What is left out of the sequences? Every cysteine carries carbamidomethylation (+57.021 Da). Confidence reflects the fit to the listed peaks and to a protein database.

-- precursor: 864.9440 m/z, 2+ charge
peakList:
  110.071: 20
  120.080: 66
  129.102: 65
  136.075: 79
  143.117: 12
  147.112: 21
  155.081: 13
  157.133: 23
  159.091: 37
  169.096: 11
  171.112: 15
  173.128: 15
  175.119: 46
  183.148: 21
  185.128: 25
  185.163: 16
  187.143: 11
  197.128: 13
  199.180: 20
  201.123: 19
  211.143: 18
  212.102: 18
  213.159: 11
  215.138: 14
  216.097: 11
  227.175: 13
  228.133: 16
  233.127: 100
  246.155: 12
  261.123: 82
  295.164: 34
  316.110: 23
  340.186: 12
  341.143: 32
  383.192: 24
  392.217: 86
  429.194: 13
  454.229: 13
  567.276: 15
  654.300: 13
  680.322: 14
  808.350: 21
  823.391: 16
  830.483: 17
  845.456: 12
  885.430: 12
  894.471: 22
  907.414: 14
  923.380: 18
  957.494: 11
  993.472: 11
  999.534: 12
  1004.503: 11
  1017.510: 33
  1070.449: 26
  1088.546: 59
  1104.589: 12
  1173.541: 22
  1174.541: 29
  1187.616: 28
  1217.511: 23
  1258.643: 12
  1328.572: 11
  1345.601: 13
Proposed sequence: LLDEAVAGDNIGCLLR (good, 90%)
Mods: only the fixed ones
Molecular formula: C73H125N21O25S
Precursor mass error: -8.2 ppm
Share of listed intensity explained: 14%
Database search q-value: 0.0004
Residues the ladder does not order: D3-E4, G8-D9, N10-L15
Assigned peaks:
175.119: y1
199.180: a2
227.175: b2
845.456: y7
1017.510: y9
1088.546: y10
1187.616: y11
1258.643: y12

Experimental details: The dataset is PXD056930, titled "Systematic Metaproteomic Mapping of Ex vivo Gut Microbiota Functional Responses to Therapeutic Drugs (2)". Experimental condition: organism: human gut metagenome; material: feces (ex vivo cultured gut microbiota). The peptides come from proteins digested with trypsin. Instrument = Orbitrap Exploris 480; fragmentation = HCD.